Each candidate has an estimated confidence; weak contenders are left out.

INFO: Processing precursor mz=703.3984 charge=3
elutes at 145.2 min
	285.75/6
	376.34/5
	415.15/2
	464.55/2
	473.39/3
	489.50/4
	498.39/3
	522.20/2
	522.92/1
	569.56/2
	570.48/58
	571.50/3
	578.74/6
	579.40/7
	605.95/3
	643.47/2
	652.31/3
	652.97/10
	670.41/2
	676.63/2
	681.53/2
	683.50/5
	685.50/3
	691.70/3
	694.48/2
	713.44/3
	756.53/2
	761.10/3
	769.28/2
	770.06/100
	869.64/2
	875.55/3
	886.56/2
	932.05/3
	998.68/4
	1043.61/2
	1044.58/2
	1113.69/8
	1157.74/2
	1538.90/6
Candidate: (+229.16)-NAPPFLEDPSQLPPK(+229.16)
Est. probability: 0.99
PTMs: a TMT 6/10/11-plex tag on the N-terminus and a TMT 6/10/11-plex tag on K15; Molecular formula: C92[13C]8H156N20[15N]2O27; Theoretical neutral mass: 2107.1719 Da; Precursor mass error: +0.7 ppm; Explained intensity: 77%; Cleavages seen: 9 of 14; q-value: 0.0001; Protein: Mitochondrial import inner membrane translocase subunit Tim17-B (TIMM17B, O60830); Location: 143-157; Neutral mass: 2107.173 Da
Fragment ions:
m/z 770.06: b12++
m/z 570.48: y3+
m/z 1113.69: b8+
m/z 285.75: y3++
m/z 1538.90: b12+
m/z 683.50: y4+
m/z 376.34: y1+
m/z 998.68: b7+
m/z 489.50: y7-H2O++
m/z 498.39: y7++
m/z 605.95: b9++
m/z 473.39: y2+
m/z 761.10: b12-H2O++
m/z 571.50: y3+ isotope
m/z 713.44: b11++
m/z 756.53: b5+
m/z 869.64: b6+

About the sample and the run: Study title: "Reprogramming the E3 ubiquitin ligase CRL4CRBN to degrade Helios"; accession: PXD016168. Taxonomy: Homo sapiens. The peptides result from digestion with trypsin. Mass spectrometer Orbitrap Fusion Lumos, fragmentation CID. Low-resolution MS/MS; allow 0.5 m/z on fragment masses.